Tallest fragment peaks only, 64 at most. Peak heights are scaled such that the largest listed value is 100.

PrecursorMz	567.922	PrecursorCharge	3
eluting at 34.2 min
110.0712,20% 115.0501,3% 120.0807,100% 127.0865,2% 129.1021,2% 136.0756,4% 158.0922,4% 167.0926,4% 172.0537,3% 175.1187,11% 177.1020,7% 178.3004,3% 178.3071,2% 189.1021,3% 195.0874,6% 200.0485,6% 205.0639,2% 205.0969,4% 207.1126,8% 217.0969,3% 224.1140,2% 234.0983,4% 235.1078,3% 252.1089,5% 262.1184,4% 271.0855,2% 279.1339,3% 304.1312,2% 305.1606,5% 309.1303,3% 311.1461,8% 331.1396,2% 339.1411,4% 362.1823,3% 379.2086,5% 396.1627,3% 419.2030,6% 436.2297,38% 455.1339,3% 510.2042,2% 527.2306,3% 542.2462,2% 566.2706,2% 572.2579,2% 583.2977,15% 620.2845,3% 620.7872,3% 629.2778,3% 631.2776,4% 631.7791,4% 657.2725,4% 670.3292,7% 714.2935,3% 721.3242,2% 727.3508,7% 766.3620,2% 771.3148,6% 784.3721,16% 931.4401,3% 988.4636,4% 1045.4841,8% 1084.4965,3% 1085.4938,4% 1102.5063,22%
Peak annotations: 175.1187 = y1 | 379.2086 = y3 | 436.2297 = y4 | 583.2977 = y5 | 670.3292 = y6 | 727.3508 = y7 | 784.3721 = y8 | 931.4401 = y9 | 988.4636 = y10 | 1045.4841 = y11 | 1102.5063 = y12 | 620.2845 = y13^2+ | 115.0501 = b2 | 262.1184 = b3 | 657.2725 = b8 | 714.2935 = b9 | 771.3148 = b10 | 158.0922 = y1-17 | 305.1606 = y2-17 | 362.1823 = y3-17 | 419.2030 = y4-17 | 566.2706 = y5-17 | 766.3620 = y8-18 | 1084.4965 = y12-18 | 331.1396 = b4-18 | 629.2778 = a8 | 167.0926 = int. GH-28 | 177.1020 = int. GF-28 | 195.0874 = int. GH | 205.0969 = int. GF | 207.1126 = int. FS-28 | 217.0969 = int. FS-18 | 235.1078 = int. FS | 252.1089 = int. GGH | 309.1303 = int. GGHG | 339.1411 = int. SGGH | 110.0712 = imm. H | 120.0807 = imm. F | 620.7872 = y13^2+ isotope | 1085.4938 = y12-18 isotope
Rank 1: GGFSGGHGGGFGGSFGGFR
Probability correct: 99%
Other possibilities: nothing close
Mods: none
Formula: C76H100N24O22
Monoisotopic mass: 1700.7444 Da
Explained intensity: 83%
Cleavages seen: 14 of 18
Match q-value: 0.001
Source protein: Uncharacterized protein (O3P69_006056, A0AAW0U7Y3)
Protein positions: 351-369
Taxon: Scylla paramamosain

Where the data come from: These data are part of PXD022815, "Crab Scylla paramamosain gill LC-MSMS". Organism: Scylla paramamosain. The protease here was trypsin. MS2 spectra: HCD, acquired on Orbitrap Fusion Lumos.